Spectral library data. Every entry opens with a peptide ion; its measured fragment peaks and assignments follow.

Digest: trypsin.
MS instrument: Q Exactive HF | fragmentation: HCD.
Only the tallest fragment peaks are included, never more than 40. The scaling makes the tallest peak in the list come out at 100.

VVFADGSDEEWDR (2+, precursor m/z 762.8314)
120.081 86 imm(F)
129.102 16
136.076 9
147.113 8
171.149 100 a2
175.119 39 y1
188.091 8
191.118 30 int FA-CO
199.144 76 b2
201.123 7
214.005 6
215.138 9
219.113 22 int FA
219.149 8 int VF-CO
242.150 5
247.144 8 int VF
290.146 6 y2
301.191 11
318.182 6 int VFA
334.140 17 int FAD
346.212 23 b3
397.208 10
476.225 16 y3
478.268 6
605.265 14 y4
734.313 26 y5
735.301 8
745.339 10
849.338 16 y6
863.313 9
927.310 15
936.368 15 y7
993.391 67 y8
997.544 17
1090.406 5 y9-H2O
1091.399 5 y9-NH3
1096.499 6
1108.417 72 y9
1179.451 53 y10
1326.526 69 y11
Conf.: 99%

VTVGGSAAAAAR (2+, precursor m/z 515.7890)
127.087 51
128.107 10
129.102 29
130.086 12
136.075 8
145.097 26
147.113 20
155.081 26
173.092 16
173.128 47 a2
175.119 24 y1
183.113 38 b2-H2O
199.108 7
200.140 11
201.123 27 b2
202.082 10 int GGS
211.107 11
228.133 18
282.181 10 b3-H2O
295.111 18
316.123 9
356.192 8
387.195 8
392.718 8
393.213 11
459.267 13 y5
488.244 29
526.281 7
530.305 11 y6
575.316 39
617.338 12 y7
674.370 40
708.324 22
731.379 100 y9
778.398 14
785.412 12 b10
802.436 11
830.446 49 y10
875.458 79
914.494 38
Conf.: 90%

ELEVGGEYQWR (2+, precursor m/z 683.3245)
120.081 9
129.102 15
130.086 6
136.076 15 imm(Y)
143.118 3
147.113 7
159.091 8 imm(W)
168.077 4
169.134 3
173.129 4
174.076 11
175.119 12 y1
183.113 3
183.149 3
187.144 5
194.081 3
197.129 6
199.181 5
201.124 5
215.139 9 a2
225.123 4 b2-H2O
232.082 41
243.133 4 b2
244.165 4
290.087 100
304.102 3
341.018 4
348.092 34
354.168 3 b3-H2O
355.070 6
357.250 3
359.029 9
378.104 8
406.098 93
428.251 3
429.089 7
652.312 3 y4
838.382 4 y6
895.406 14 y7
994.482 5 y8
Conf.: 99%

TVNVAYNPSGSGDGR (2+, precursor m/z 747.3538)
129.102 12
136.075 11 imm(Y)
144.102 13
158.092 9 y1-NH3
173.128 51 a2
175.119 56 y1
186.124 31 int VN-CO
201.124 30 b2
214.119 34 int VN
215.496 8
232.141 37 y2
257.189 9
285.155 15 int NVA
289.103 16
301.636 9
315.166 64 b3
341.185 8
345.142 12
386.235 19
414.235 15 b4
446.188 46
463.217 7
467.258 10 b5-H2O
474.174 10
476.257 13
576.300 47
630.327 9 b6-H2O
635.279 11 y7
689.383 13
703.367 20
729.377 19
732.326 100 y8
829.341 8 y9-NH3
846.367 63 y9
951.497 23
1009.430 74 y10
1080.470 82 y11
1179.533 13 y12
1180.576 8
1293.579 20 y13
Conf.: 99%

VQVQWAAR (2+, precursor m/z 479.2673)
120.081 16
129.102 13
130.086 5
136.076 11
147.113 5
158.092 3 y1-NH3
159.092 3 imm(W)
175.119 19 y1
182.128 4
183.113 7
183.149 3
188.092 4
194.081 9
199.180 3
200.140 7 a2
201.123 4
211.108 26 b2-NH3
214.844 3
214.868 3
215.139 3
228.134 59 b2
246.155 7 y2
307.164 4
317.193 12 y3
327.202 4 b3
338.183 4
339.166 6
414.217 3
420.727 11
486.244 5 y4-NH3
503.272 27 y4
613.322 4
614.307 10 y5-NH3
631.331 44 y5
672.396 3
715.408 3
730.399 100 y6
841.430 18 y7-NH3
858.457 8 y7
862.411 3
Conf.: 99%